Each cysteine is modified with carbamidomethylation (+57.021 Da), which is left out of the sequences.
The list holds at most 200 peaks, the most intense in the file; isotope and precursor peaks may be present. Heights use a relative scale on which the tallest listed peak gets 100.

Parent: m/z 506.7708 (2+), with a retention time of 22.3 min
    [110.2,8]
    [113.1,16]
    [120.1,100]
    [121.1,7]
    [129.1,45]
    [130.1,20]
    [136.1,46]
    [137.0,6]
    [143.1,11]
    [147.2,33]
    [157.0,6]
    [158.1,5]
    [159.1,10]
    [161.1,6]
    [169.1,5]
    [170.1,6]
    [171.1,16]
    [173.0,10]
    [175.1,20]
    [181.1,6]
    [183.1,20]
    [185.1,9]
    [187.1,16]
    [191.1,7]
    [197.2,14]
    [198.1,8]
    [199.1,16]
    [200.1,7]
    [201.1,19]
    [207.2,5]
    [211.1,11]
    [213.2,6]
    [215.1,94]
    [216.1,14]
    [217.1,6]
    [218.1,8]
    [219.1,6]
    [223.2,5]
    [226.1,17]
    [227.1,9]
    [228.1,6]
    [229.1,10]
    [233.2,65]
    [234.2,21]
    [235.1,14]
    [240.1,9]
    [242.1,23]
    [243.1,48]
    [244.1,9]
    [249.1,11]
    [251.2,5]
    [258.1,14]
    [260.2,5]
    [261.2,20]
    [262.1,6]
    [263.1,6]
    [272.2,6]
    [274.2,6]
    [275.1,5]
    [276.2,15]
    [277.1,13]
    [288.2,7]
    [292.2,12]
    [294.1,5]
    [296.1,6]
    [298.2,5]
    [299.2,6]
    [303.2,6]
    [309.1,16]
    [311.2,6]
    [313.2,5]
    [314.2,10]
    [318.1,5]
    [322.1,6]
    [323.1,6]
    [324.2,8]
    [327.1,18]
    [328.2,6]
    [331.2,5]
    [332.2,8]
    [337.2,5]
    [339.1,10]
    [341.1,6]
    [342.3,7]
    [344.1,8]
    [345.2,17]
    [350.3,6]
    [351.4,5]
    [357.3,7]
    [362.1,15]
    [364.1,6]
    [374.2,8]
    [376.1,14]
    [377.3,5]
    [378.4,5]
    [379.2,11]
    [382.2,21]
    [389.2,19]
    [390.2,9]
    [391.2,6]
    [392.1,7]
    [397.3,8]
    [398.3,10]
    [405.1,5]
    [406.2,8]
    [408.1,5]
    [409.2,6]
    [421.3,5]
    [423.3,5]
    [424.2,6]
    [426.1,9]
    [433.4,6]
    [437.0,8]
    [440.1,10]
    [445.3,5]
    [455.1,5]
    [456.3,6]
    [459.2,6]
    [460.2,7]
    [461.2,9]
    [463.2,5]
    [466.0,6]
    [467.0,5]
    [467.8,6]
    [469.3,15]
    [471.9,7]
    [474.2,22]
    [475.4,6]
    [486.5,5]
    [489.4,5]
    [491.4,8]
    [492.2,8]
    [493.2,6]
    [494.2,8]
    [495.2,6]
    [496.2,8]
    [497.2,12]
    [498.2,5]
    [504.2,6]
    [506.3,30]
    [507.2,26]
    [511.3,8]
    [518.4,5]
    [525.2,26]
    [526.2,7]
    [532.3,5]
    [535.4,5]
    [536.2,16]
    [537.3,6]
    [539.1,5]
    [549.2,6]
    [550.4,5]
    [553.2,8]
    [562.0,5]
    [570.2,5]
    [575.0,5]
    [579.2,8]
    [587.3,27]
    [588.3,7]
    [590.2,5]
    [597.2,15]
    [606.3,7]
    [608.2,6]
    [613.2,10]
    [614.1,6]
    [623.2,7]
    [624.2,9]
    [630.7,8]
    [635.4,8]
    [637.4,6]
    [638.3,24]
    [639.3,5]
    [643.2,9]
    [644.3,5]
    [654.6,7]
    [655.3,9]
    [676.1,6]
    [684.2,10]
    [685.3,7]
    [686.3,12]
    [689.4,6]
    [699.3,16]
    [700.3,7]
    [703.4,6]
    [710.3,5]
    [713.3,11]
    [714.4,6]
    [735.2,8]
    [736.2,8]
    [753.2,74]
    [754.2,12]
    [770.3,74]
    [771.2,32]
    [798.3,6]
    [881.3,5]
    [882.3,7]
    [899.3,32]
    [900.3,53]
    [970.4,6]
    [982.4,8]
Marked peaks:
y1+ +K	147.2
y2+ +E	276.2
y3+ +L	389.2
y4+ +F	536.2
y5+ +Y	699.3
y6+ +A	770.3
y7+ +E	899.3
b2+ +LE	243.1
b3+ +A	314.2
b5+ +YF	624.2
y1-H2O+	129.1
y2-H2O+	258.1
b3-H2O+	296.1
b4-H2O+	459.2
b5-H2O+	606.3
a2+	215.1
immonium F	120.1
immonium Y	136.1
y4+ 13C	537.3
y5+ 13C	700.3
y6+ 13C	771.2
Best candidate: LEAYFLEK
Reliability: very high
Close rivals: nothing close
Modifications: none
Mass error: -0.6 ppm
Bonds covered: 7 of 7
Source protein: Ankyrin repeat and LEM domain-containing protein 2 homolog (Ankle2, Q8MQX9)
Protein positions: 654-661
Species: Drosophila melanogaster
Neutral mass: 1011.527 Da
Order not shown by the fragments: none

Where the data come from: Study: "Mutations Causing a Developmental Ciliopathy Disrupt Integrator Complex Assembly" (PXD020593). Organisms in this study: Drosophila melanogaster and Homo sapiens. Sample details: strain: S2. Protein digestion was performed with trypsin. The instrument in this experiment was Orbitrap Fusion. Fragment tolerance: 0.5 m/z.